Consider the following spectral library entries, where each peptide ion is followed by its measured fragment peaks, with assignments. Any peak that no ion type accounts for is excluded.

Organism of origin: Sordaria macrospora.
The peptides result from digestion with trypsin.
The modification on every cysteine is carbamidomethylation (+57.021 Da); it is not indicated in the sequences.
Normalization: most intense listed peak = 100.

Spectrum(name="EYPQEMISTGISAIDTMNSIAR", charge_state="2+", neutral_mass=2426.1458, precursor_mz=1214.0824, m_z=[198.123, 226.118, 246.155, 258.109, 265.119, 293.112, 355.160, 359.241, 446.269, 486.201, 500.213, 560.313, 599.286, 629.255, 647.266, 691.353, 760.290, 778.303, 792.398, 873.375, 891.396, 907.431, 1020.513, 1068.016, 1091.552, 1160.553, 1178.582, 1291.658, 1348.687, 1432.697, 1449.730, 1519.755, 1520.718, 1536.766, 1631.819, 1649.843, 1780.912, 1909.914, 2037.987, 2118.008], intensity=[2, 33, 5, 3, 3, 3, 61, 3, 3, 37, 5, 5, 23, 25, 4, 4, 9, 11, 28, 3, 7, 26, 15, 2, 20, 2, 74, 15, 60, 2, 32, 5, 2, 100, 2, 35, 8, 13, 2, 9], assignment=["internal PQ-CO", "internal PQ", "y(2)", "internal QE", "a(2)", "b(2)", "internal PQE", "y(3)", "y(4)", "internal PQEM", "b(4)-H2O", "y(5)", "internal PQEMI", "b(5)-H2O", "b(5)", "y(6)", "b(6)-H2O", "b(6)", "y(7)", "b(7)-H2O", "b(7)", "y(8)", "y(9)", "y(20)^2+", "y(10)", "y(11)-H2O", "y(11)", "y(12)", "y(13)", "y(14)-NH3", "y(14)", "y(15)-NH3", "b(14)", "y(15)", "y(16)-H2O", "y(16)", "y(17)", "y(18)", "y(19)", "y(20)-NH3"])
Est. probability: 0.99

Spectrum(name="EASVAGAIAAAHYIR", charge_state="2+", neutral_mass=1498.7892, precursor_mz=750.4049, m_z=[110.070, 136.075, 159.113, 173.092, 175.119, 183.077, 187.108, 200.103, 201.087, 240.135, 258.144, 270.108, 288.118, 288.202, 313.186, 329.184, 359.193, 369.176, 387.187, 440.213, 451.261, 497.235, 557.314, 568.275, 586.282, 588.323, 659.361, 681.349, 730.397, 801.437, 914.518, 985.558, 1042.574, 1113.615, 1212.691, 1299.717], intensity=[3, 15, 6, 6, 8, 4, 5, 2, 12, 5, 4, 22, 14, 2, 2, 2, 3, 18, 4, 7, 4, 12, 4, 8, 4, 12, 14, 2, 28, 62, 47, 21, 100, 87, 10, 4], assignment=["imm(H)", "imm(Y)", "internal SV-CO", "a(2)", "y(1)", "b(2)-H2O", "internal SV", "internal AGA", "b(2)", "internal ASV-H2O", "internal ASV", "b(3)-H2O", "b(3)", "y(2)", "internal AGAI", "internal ASVA", "a(4)", "b(4)-H2O", "b(4)", "b(5)-H2O", "y(3)", "b(6)-H2O", "y(11)^2+", "b(7)-H2O", "b(7)", "y(4)", "y(5)", "b(8)-H2O", "y(6)", "y(7)", "y(8)", "y(9)", "y(10)", "y(11)", "y(12)", "y(13)"])
Est. probability: 0.99

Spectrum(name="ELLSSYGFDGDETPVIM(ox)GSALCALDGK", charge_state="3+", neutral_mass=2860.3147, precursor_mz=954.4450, m_z=[204.134, 205.064, 215.139, 225.123, 243.134, 261.126, 310.213, 319.161, 320.123, 338.208, 345.160, 356.218, 425.237, 432.245, 457.246, 460.186, 483.187, 503.283, 512.269, 663.315, 675.339, 693.336, 732.351, 776.395, 847.433, 879.422, 934.465, 973.485, 991.485, 1012.449, 1074.523, 1138.513, 1187.613, 1251.610, 1313.538, 1383.730, 1396.595, 1414.615, 1415.607, 1447.730, 1610.709], intensity=[21, 6, 14, 3, 22, 6, 10, 27, 4, 10, 5, 8, 9, 12, 9, 4, 3, 17, 4, 36, 8, 3, 5, 33, 24, 3, 22, 3, 100, 4, 29, 65, 23, 39, 4, 15, 10, 9, 11, 63, 4], assignment=["y(2)", "internal M(ox)G", "a(2)", "b(2)-H2O", "b(2)", "internal IM(ox)", "internal PVI", "y(3)", "internal GFD", "b(3)-H2O", "internal ALC", "b(3)", "b(4)-H2O", "y(4)", "internal PVIM(ox)", "internal CALD", "internal YGFD", "y(5)", "b(5)-H2O", "y(6)", "b(6)-H2O", "b(6)", "b(7)-H2O", "y(7)", "y(8)", "b(8)-H2O", "y(9)", "y(10)-H2O", "y(10)", "b(9)", "y(11)-CH4SO", "y(11)", "y(12)-CH4SO", "y(12)", "b(12)", "y(14)-CH4SO", "b(13)-H2O", "b(13)", "b(13) isotope", "y(14)", "b(15)"])
Est. probability: 0.99

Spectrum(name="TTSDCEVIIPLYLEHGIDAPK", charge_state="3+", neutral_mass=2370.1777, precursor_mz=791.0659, m_z=[175.107, 183.149, 185.092, 185.165, 203.103, 211.145, 213.160, 229.119, 244.165, 272.125, 290.081, 315.202, 342.203, 363.097, 374.208, 389.150, 405.109, 405.165, 487.293, 492.140, 502.232, 504.176, 600.334, 733.412, 737.390, 775.296, 793.309, 866.444, 895.477, 979.520, 1142.586, 1143.599, 1255.659, 1352.716, 1465.803, 1466.806, 1578.884], intensity=[10, 6, 7, 3, 10, 6, 5, 4, 9, 4, 6, 8, 4, 2, 3, 9, 2, 2, 2, 5, 4, 4, 4, 2, 12, 2, 2, 10, 2, 11, 6, 9, 3, 100, 5, 6, 2], assignment=["a(2)", "internal IP-CO", "b(2)-H2O", "internal VI-CO", "b(2)", "internal IP", "internal VI", "internal EV", "y(2)", "b(3)-H2O", "internal CE", "y(3)", "internal EVI", "internal SDC", "internal PLY", "internal CEV", "internal DCE", "b(4)", "internal IPLY", "internal SDCE", "internal CEVI", "internal DCEV", "y(6)", "y(13)^2+", "y(7)", "b(7)-H2O", "b(7)", "y(8)", "y(16)-NH3^2+", "y(9)", "y(10)", "y(10) isotope", "y(11)", "y(12)", "y(13)", "y(13) isotope", "y(14)"])
Est. probability: 0.99

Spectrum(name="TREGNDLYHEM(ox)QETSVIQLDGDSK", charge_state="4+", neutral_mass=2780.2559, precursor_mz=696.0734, m_z=[216.134, 234.145, 242.151, 288.082, 372.681, 406.193, 438.229, 521.221, 608.271, 634.304, 673.290, 744.357, 745.338, 745.819, 762.362, 786.371, 852.360, 875.448, 895.878, 949.437, 974.507, 1086.499, 1215.524, 1362.586, 1591.681, 1619.684, 1702.710, 1720.714, 1789.745, 1807.751, 1888.806, 1906.829], intensity=[7, 38, 16, 5, 5, 30, 3, 43, 6, 76, 28, 14, 44, 17, 54, 12, 5, 53, 13, 24, 8, 18, 12, 20, 6, 43, 23, 19, 100, 43, 59, 27], assignment=["y(2)-H2O", "y(2)", "internal IQ", "internal DGD", "y(7)-H2O^2+", "y(4)", "y(8)^2+", "y(5)", "b(10)^2+", "y(6)", "b(6)", "y(7)-H2O", "y(7)-NH3", "b(12)^2+", "y(7)", "b(7)", "b(14)-NH3^2+", "y(8)", "b(15)-NH3^2+", "b(8)", "y(9)", "b(9)", "b(10)", "b(11)", "a(13)", "b(13)", "b(14)-H2O", "b(14)", "b(15)-H2O", "b(15)", "b(16)-H2O", "b(16)"])
Est. probability: 0.99